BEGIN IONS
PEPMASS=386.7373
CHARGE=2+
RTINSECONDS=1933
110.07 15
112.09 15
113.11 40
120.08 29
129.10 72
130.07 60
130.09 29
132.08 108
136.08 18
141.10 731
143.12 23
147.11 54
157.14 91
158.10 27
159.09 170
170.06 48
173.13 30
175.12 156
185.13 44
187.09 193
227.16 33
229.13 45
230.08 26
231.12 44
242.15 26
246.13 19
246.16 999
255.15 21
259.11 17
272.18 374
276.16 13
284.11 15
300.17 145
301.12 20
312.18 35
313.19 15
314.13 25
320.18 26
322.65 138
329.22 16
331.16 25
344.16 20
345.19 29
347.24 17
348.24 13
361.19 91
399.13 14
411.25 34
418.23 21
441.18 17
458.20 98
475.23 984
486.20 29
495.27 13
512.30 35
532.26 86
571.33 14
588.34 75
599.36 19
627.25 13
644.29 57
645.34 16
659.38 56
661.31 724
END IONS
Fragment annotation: y1 +K (147.11); y2 +E (276.16); y4 +AA (418.23); y6 +GL (588.34); y7 +A (659.38); b2 +LA (185.13); b3 +G (242.15); y1-18 (129.10); y1-17 (130.09); a2 (157.14)
Proposed peptide: LAGLAAEK (probable)
Modifications: none; Backbone bonds with an ion: 6 of 7; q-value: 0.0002; Observed mass: 771.460 Da; Residues whose order the peaks leave open: none

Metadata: Conditions of this sample: material: bacterial cells; medium: meat simulation medium; time: exponential growth phase. Proteolytic enzyme: trypsin. MS instrument: Q Exactive HF-X | fragmentation: HCD.